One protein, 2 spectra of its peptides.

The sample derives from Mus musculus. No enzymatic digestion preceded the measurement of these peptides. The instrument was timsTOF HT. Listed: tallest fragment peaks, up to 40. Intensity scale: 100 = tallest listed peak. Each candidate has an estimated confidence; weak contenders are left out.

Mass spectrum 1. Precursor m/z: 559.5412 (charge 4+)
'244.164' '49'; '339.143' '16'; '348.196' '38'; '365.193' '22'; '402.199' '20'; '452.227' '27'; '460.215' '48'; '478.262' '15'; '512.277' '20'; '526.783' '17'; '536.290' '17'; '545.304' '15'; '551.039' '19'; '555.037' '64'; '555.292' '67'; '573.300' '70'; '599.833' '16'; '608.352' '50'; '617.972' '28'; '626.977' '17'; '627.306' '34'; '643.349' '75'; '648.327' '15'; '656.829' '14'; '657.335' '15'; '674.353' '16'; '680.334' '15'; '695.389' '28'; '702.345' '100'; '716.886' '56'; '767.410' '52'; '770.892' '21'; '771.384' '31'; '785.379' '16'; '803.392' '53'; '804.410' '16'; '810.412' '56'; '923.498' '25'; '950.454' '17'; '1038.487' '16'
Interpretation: STRDLETFSKFLDSGGHLPK [0.99]
Fragment annotation: y2 244.164 | int. SGGH 339.143 | y7^2 348.196 | int. GGHL 365.193 | b7^2 402.199 | b4 460.215 | y13^3 478.262 | y10-18^2 526.783 | a5 545.304 | precursor-18^4 555.037 | precursor-17^4 555.292 | b5 573.300 | y11^2 599.833 | y6 608.352 | b17^3 626.977 | b17^3+i 627.306 | y12^2 643.349 | b11-17^2 648.327 | b11^2 656.829 | b11^2+i 657.335 | a6 674.353 | y7 695.389 | b6 702.345 | y13^2 716.886 | y14^2 767.410 | b13^2 770.892 | b7-18 785.379 | b7 803.392 | y8 810.412 | y9 923.498 | b8 950.454

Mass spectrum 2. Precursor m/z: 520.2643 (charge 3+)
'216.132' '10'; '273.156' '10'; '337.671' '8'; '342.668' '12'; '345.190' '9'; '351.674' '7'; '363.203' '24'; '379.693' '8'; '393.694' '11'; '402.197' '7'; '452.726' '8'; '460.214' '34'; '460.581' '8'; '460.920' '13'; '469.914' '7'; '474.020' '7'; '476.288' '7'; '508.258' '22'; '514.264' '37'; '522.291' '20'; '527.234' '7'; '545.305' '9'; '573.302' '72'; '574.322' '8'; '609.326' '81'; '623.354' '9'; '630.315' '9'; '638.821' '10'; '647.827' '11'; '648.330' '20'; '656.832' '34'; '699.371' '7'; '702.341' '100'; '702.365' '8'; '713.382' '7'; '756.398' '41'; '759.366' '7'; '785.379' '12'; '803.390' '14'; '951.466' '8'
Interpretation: STRDLETFSKFLD [0.99]
Fragment annotation: b6-18^2 342.668 | b3 345.190 | b6^2 351.674 | int. FSK 363.203 | b7^2 402.197 | b4 460.214 | int. SKFL 476.288 | precursor-18^3 514.264 | y4 522.291 | a5 545.305 | b5 573.302 | y5 609.326 | b11-18^2 647.827 | b11^2 656.832 | b6 702.341 | b12^2 713.382 | y6 756.398 | b7-18 785.379 | b7 803.390

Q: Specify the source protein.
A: Protein disulfide-isomerase A2 (Pdia2, D3Z6P0).

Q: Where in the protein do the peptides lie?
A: STRDLETFSKFLD (483-495), STRDLETFSKFLDSGGHLPK (483-502).

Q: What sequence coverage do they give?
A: The peptides cover 20 of the 527 residues, i.e. 4%.